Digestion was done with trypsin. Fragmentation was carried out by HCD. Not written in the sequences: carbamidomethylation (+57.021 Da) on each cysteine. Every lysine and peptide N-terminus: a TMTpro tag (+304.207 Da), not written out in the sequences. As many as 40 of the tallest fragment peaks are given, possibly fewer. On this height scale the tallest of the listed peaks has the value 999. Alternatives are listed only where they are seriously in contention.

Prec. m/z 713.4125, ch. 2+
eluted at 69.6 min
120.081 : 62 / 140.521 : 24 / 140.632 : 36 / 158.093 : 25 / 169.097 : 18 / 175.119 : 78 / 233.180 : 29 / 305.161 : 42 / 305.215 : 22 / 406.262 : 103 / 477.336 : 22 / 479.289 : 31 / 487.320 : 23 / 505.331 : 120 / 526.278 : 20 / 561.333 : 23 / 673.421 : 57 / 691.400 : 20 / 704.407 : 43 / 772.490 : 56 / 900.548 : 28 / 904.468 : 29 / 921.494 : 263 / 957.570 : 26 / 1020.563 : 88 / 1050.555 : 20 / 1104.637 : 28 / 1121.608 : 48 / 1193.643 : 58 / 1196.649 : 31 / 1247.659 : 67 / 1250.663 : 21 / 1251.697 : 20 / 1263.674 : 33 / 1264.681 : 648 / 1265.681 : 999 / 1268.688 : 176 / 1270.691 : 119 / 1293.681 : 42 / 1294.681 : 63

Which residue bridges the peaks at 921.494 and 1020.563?
With a residue mass of 99.068, valine (V) matches the gap of 99.069.

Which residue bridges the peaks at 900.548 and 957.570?
That is a gap of 57.022, so it matches glycine (G) (residue mass 57.021).

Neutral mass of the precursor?
1424.810 Da, which is the difference m/z − 1.00728 multiplied by 2.

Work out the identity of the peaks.
921.494  y8
505.331  b2
406.262  b1
1020.563  y9
175.119  y1
120.081  immonium F
673.421  b4
772.490  b5
704.407  prec-H2O++
305.161  y2-NH3
904.468  y8-NH3
1104.637  b8
900.548  b6
957.570  b7
158.093  y1-NH3
487.320  b2-H2O
477.336  a2
305.215  cleaved tag
526.278  y4
1251.697  b9

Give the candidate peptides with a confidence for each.
TVPAVQGFFR [confident, 99%]

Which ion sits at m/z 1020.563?
The signal at m/z 1020.563 corresponds to y9, namely the last 9 residues (VPAVQGFFR), charge 1+.

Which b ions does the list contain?
b1, b2, b4, b5, b6, b7, b8 and b9.